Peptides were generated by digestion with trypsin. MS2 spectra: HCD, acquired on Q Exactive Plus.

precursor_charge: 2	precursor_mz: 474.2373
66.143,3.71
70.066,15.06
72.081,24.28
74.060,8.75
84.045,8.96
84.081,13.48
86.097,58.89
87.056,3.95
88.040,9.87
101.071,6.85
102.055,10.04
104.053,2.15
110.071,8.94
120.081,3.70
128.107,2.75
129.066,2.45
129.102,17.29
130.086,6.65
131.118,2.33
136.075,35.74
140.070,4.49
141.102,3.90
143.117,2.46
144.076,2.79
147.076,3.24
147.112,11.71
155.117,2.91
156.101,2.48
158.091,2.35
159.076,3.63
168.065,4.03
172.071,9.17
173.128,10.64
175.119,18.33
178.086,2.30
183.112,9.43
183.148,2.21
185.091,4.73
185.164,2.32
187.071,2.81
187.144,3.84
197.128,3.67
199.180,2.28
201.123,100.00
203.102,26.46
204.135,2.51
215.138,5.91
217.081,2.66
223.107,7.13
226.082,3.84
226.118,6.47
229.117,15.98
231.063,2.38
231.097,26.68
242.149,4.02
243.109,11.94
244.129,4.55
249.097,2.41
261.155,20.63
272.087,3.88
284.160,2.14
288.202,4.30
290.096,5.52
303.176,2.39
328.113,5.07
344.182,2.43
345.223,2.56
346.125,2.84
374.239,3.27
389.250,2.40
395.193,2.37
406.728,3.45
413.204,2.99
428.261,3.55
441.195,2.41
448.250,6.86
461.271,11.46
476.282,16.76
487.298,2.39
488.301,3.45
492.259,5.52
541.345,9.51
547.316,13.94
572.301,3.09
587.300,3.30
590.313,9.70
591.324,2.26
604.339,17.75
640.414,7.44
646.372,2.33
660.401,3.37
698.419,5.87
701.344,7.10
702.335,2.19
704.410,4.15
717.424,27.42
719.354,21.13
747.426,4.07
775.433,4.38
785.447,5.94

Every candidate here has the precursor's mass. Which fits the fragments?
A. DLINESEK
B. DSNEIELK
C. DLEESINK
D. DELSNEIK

Chosen: C (DLEESINK). Match counts for b and y ions: 3 for A, 1 for B, 7 for C and 2 for D.

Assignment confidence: near certain, 99%
Ion assignments: 84.045: immonium E-H2O; 84.081: immonium K-NH3; 86.097: immonium L/I; 87.056: immonium N; 88.040: a1; 102.055: immonium E; 129.102: y1-H2O; 130.086: y1-NH3; 147.112: y1; 201.123: a2; 229.117: b2; 244.129: y2-NH3; 261.155: y2; 328.113: int. EES-H2O; 346.125: int. EES; 374.239: y3; 461.271: y4; 572.301: y5-H2O; 590.313: y5; 701.344: y6-H2O; 702.335: y6-NH3; 719.354: y6